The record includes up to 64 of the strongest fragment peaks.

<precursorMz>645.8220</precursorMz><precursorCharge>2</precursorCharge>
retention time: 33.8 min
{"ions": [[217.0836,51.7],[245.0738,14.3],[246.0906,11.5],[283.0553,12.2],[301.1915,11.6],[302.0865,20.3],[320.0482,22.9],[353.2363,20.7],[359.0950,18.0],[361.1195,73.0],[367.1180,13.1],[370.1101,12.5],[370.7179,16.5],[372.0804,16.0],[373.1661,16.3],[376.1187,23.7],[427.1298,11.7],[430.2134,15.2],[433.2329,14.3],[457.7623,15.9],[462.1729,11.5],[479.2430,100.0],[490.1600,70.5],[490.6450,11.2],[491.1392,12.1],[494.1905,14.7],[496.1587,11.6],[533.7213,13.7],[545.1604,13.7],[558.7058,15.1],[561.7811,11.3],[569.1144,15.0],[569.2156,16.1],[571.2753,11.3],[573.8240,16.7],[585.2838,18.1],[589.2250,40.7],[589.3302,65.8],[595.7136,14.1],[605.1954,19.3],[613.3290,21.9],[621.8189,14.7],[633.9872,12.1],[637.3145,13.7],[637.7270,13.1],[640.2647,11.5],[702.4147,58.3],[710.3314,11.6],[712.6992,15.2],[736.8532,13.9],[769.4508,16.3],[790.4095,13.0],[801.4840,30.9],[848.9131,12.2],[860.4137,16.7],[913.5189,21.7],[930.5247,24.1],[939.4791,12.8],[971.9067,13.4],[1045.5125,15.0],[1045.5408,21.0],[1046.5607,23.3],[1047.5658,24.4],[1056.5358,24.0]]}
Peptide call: NMDEVLRVVES
Conf.: 0.99
Mass error: +0.7 ppm
Share of listed intensity explained: 46%
Bond coverage: 8 of 10
Precursor neutral mass: 1289.629 Da
Peptide ends: one end was not made by the enzyme
Order taken from the database: N1-M2, E10-S11
Matched peaks: y2-H2O (217.0836) | b2 (246.0906) | b3 (361.1195) | int(MDE) (376.1187) | y4 (433.2329) | b8^2 (479.2430) | b4 (490.1600) | b5 (589.2250) | y5 (589.3302) | prec-NH3^2 (637.3145) | y6 (702.4147) | y7 (801.4840) | y8 (930.5247) | b8-H2O (939.4791) | y9 (1045.5408) | b9 (1056.5358)

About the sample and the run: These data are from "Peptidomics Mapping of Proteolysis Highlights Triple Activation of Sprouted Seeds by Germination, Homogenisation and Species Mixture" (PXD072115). The spectra were recorded on timsTOF Pro.